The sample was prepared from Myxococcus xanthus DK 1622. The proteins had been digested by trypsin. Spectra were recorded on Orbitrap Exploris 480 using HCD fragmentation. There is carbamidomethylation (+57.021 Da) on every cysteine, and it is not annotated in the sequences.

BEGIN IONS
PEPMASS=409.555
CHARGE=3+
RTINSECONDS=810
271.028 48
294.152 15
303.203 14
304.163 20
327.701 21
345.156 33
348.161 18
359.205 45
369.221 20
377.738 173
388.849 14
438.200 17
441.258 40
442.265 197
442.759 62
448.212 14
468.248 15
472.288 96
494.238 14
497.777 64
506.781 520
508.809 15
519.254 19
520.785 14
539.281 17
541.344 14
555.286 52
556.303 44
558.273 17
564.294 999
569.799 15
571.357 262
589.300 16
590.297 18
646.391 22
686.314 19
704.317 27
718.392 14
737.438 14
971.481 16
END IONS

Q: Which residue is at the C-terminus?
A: Arginine, symbol R.

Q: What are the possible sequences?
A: VDEEGRVPIGR (99%)

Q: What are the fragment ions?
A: 369.221: y(7)-NH3²⁺, 377.738: y(7)²⁺, 442.265: y(8)²⁺, 497.777: y(9)-H2O²⁺, 506.781: y(9)²⁺, 541.344: y(5), 555.286: y(10)-H2O²⁺, 564.294: y(10)²⁺, 686.314: b(6), 737.438: y(7)-NH3

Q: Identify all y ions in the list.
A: y5, y7, y8, y9 and y10.